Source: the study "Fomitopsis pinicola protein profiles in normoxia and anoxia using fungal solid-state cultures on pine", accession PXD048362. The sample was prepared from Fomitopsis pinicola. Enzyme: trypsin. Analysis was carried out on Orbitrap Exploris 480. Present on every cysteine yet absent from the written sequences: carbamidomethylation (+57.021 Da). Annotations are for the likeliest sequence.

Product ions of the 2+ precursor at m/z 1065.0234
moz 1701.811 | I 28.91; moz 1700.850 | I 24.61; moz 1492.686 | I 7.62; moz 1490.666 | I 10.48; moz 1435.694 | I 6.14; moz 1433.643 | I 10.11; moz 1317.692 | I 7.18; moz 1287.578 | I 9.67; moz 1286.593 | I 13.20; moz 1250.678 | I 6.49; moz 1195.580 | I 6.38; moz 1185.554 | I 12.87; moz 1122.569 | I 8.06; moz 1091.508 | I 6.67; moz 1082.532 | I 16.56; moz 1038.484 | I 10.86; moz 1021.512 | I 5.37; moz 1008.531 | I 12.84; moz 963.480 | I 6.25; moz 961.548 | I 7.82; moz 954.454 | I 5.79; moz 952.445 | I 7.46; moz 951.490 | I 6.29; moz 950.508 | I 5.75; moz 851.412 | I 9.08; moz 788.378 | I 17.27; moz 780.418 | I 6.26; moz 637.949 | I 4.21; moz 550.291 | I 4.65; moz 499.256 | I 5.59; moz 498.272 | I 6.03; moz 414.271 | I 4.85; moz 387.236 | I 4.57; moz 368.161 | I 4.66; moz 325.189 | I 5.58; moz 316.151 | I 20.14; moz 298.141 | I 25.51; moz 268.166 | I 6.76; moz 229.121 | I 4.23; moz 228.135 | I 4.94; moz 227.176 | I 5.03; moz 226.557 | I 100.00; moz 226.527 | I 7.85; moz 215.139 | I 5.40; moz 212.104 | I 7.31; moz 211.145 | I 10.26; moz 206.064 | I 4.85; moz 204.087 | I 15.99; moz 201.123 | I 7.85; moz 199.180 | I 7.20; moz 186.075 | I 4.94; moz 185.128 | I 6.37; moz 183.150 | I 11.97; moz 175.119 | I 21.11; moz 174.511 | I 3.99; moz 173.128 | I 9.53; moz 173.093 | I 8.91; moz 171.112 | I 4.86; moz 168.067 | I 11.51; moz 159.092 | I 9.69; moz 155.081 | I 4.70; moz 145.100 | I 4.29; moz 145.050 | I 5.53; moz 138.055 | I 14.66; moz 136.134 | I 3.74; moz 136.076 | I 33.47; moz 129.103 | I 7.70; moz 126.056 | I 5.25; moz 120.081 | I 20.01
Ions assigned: y1 at 175.119 | y6 at 788.378 | y8 at 1038.484 | y9 at 1185.554 | y10 at 1286.593 | y11 at 1433.643 | y12 at 1490.666 | b3 at 316.151 | b3-H2O at 298.141 | internal PLG at 268.166 | immonium F at 120.081 | immonium Y at 136.076
Matches:
1. DSILPLGFTFSYPCLQDR	good
PTMs: only the fixed ones | Elemental formula: C97H145N23O29S | Monoisotopic mass: 2128.0299 Da | Precursor error: +1.1 ppm | Bond coverage: 8 of 17 | Protein match: Phosphotransferase (FOMPIDRAFT_1023050, S8EAM8) | Protein positions: 166-183